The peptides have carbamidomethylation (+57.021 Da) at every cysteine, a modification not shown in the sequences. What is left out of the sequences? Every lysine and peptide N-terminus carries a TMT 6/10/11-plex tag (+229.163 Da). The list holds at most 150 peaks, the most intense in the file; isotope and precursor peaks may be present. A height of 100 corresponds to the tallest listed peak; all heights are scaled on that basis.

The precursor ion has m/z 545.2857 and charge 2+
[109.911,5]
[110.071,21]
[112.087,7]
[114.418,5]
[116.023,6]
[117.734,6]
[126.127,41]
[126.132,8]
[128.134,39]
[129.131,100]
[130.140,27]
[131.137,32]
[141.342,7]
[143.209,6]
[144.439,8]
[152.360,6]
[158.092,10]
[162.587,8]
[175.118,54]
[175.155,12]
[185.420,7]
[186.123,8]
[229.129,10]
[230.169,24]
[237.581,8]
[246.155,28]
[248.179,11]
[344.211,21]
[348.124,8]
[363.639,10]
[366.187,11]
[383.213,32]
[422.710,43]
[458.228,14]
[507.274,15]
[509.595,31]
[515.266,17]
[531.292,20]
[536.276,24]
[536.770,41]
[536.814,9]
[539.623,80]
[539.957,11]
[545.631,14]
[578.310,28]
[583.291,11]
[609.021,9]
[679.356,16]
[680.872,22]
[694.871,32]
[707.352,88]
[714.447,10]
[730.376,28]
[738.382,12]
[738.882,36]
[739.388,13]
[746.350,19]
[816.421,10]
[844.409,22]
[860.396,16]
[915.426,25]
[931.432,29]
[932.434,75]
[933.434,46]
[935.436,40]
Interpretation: NYAEHAR - 0.99
Chemical formula: C44[13C]4H73N14[15N]O14; Calculated mass: 1088.5566 Da; Mass error: +0.2 ppm; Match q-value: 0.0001; Protein: Oxaloacetate tautomerase FAHD1, mitochondrial (FAHD1, A0ABI7WB50); Location: 23-29; Taxon: Felis catus; Neutral mass: 1088.557 Da; Residues the ladder does not order: none
Peak labels: 110.071: immonium H, 112.087: immonium R-NH3, 126.127: reporter, 126.132: reporter, 128.134: reporter, 129.131: reporter, 130.140: reporter, 131.137: reporter, 158.092: y1-NH3, 175.118: y1, 229.129: y2-NH3, 230.169: tag ion, 246.155: y2, 344.211: b1, 366.187: y3-NH3, 383.213: y3, 422.710: b5²⁺, 458.228: b6²⁺, 507.274: b2, 536.276: p-H2O²⁺, 536.770: p-NH3²⁺, 578.310: b3, 583.291: y5, 679.356: a4, 707.352: b4, 746.350: y6, 844.409: b5

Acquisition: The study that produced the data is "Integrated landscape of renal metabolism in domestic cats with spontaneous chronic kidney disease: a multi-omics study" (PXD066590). The analysed material came from Felis catus. Experimental condition: material: kidney medulla. Protein digestion was performed with trypsin. Note that the instrument was Orbitrap Fusion Lumos.